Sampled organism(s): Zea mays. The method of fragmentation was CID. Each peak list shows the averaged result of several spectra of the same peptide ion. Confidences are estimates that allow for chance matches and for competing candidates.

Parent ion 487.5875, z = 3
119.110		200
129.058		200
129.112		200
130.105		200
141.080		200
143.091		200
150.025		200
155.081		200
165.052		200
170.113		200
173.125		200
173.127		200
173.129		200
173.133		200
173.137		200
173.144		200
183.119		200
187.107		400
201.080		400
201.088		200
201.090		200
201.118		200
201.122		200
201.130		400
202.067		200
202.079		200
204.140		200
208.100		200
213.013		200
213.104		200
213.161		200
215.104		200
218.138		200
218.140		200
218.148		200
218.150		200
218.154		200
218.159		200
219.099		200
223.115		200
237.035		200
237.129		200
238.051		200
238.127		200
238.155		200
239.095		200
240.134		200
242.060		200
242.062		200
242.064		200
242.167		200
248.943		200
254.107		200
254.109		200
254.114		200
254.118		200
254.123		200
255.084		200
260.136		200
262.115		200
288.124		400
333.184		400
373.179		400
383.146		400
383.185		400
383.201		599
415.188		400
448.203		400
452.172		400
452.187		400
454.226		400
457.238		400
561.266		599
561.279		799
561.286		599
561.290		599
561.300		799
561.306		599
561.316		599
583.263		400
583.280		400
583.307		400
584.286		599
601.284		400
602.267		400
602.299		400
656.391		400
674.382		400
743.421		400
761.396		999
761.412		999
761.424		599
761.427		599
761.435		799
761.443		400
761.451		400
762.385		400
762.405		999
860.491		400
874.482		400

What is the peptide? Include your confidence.
1. EAAESLVSLLDDAK (confidence 99%)

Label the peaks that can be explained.
y2 = 218.15 | y3 = 333.18 | y4 = 448.20 | y5 = 561.29 | y6 = 674.38 | y7 = 761.40 | y8 = 860.49 | b2 = 201.09 | b6 = 601.28 | y2-17 = 201.12 | y7-18 = 743.42 | b3-18 = 254.11 | b4-18 = 383.15 | b6-18 = 583.28